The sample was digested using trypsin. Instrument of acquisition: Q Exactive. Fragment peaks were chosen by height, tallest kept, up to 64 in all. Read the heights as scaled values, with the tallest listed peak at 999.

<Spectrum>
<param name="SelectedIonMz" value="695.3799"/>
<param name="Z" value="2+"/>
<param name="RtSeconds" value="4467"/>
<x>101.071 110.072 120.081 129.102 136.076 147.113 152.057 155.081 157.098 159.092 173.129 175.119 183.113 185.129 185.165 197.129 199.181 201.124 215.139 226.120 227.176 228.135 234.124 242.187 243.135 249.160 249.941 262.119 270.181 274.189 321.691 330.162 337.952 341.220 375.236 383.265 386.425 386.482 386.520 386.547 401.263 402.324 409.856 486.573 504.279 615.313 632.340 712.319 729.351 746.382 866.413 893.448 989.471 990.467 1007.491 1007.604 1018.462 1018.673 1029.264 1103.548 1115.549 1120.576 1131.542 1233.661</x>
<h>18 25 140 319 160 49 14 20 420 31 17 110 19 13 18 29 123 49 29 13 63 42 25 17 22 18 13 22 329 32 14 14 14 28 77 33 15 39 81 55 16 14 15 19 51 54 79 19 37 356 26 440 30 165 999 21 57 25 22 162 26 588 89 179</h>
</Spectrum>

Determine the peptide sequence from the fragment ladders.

Charge 2+ and m/z 695.3799 put the neutral mass of the precursor at 1388.745 Da.

We read the y series from the C-terminus, starting from water plus a proton (19.018):
y1 175.119: +156.101 = R
y2 274.189: +99.070 = V
y3 375.236: +101.047 = T
y4 504.279: +129.043 = E
y5 632.340: +128.061 = Q
y6 746.382: +114.042 = N
y7 893.448: +147.066 = F
y8 1007.491: +114.043 = N
y9 1120.576: +113.085 = L/I
y10 1233.661: +113.085 = L/I
The whole peptide (MH+) lies 156.09 above the last y ion, matching a gap that may be R, or G + V (this step gives no order)

b ladder, read from the N-terminal end, beginning with a proton (1.007):
b(n) 157.098: +156.091 = a gap that may be R, or G + V (this step gives no order)
b(n) 270.181: +113.083 = L/I
b(n) 383.265: +113.084 = L/I

So far the sequence reads [gap 156.091]LLNFNQETVR, with masses in place of the unread parts. Any L could be I.

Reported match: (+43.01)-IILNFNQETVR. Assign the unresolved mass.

156.091 = (+43.01)-I (calculated 156.090)
The whole peptide comes to 1388.741 Da, against 1388.745 measured.

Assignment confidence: probable
Peak assignments: 175.12 y1+, 274.19 y2+, 375.24 y3+, 504.28 y4+, 632.34 y5+, 746.38 y6+, 893.45 y7+, 1007.49 y8+, 1120.58 y9+, 1233.66 y10+, 157.10 b1+, 270.18 b2+, 383.27 b3+, 615.31 y5-NH3+, 729.35 y6-NH3+, 990.47 y8-NH3+, 1103.55 y9-NH3+, 129.10 a1+, 242.19 a2+, 173.13 internal-TV-CO, 183.11 internal-TV-H2O, 199.18 internal-IL-CO, 201.12 internal-TV, 227.18 internal-IL, 228.14 internal-LN, 234.12 internal-NF-CO, 262.12 internal-NF, 341.22 internal-ILN, 101.07 imm. Q, 120.08 imm. F